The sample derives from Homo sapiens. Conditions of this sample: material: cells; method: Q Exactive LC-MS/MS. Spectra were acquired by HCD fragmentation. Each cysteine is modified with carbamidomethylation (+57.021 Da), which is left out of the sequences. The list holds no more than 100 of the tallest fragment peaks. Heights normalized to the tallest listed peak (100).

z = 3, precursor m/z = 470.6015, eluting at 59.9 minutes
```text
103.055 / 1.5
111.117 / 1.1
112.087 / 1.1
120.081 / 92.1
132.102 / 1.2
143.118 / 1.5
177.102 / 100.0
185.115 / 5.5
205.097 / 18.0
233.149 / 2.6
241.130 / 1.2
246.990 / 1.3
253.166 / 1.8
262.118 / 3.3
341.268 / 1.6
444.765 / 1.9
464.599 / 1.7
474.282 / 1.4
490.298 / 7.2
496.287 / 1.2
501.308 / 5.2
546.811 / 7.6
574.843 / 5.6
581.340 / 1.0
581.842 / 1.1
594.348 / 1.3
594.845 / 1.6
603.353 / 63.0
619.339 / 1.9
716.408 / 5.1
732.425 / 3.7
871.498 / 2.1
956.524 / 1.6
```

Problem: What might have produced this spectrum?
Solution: GFGFIRLETRTL, probability 99%

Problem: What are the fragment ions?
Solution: {"a2": 177.102, "F immonium": 120.081, "y10++": 603.353, "b2": 205.097, "y4": 490.298, "y9++": 574.843, "y8++": 501.308, "y6": 732.425, "b3": 262.118, "y2": 233.149, "y7-NH3": 871.498, "y5": 619.339, "y7++": 444.765, "precursor-H2O+++": 464.599, "y10-NH3++": 594.845, "internal GFIR": 474.282, "y10-H2O++": 594.348, "y1": 132.102, "R-NH3 immonium": 112.087}

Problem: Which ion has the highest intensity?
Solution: The ion a2 gives the peak at m/z 177.102; it corresponds to the first 2 residues (GF), charge 1+, minus CO.

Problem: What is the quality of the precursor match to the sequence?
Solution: Referenced to the computed m/z of 470.6015, the error is 0.0 ppm.

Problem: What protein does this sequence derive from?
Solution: Non-POU domain-containing octamer-binding protein (NONO, Q15233), residues 110 to 121.

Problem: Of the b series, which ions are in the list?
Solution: b2 and b3.